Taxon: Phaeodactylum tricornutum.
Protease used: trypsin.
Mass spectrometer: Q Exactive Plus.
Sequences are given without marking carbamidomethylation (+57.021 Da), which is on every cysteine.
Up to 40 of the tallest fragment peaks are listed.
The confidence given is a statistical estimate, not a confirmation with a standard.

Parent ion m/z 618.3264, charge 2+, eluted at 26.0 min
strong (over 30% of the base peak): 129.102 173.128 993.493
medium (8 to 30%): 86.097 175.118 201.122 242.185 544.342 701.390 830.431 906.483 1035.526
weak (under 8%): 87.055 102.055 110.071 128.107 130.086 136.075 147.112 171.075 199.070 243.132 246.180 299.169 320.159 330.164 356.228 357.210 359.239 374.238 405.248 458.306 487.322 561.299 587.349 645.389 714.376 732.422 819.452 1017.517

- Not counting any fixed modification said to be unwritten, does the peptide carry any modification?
  Negative.

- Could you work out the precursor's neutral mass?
  1234.638 Da [(m/z − 1.00728) × 2].

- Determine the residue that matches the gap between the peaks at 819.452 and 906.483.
  A gap of 87.031 fits serine (S), residue mass 87.032.

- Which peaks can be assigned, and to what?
  y1 147.112 | y2 246.180 | y3 374.238 | y4 487.322 | y5 544.342 | y6 645.389 | y7 732.422 | y8 819.452 | y9 906.483 | y10 1035.526 | b2 201.122 | b3 330.164 | y1-H2O 129.102 | y1-NH3 130.086 | y3-H2O 356.228 | y3-NH3 357.210 | y10-H2O 1017.517 | a2 173.128 | int IE 243.132 | int GLQ 299.169 | imm. L/I 86.097 | imm. E 102.055

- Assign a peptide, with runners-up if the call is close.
    SIESSSTGLQVK (confidence 99%)

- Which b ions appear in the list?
  b2 and b3.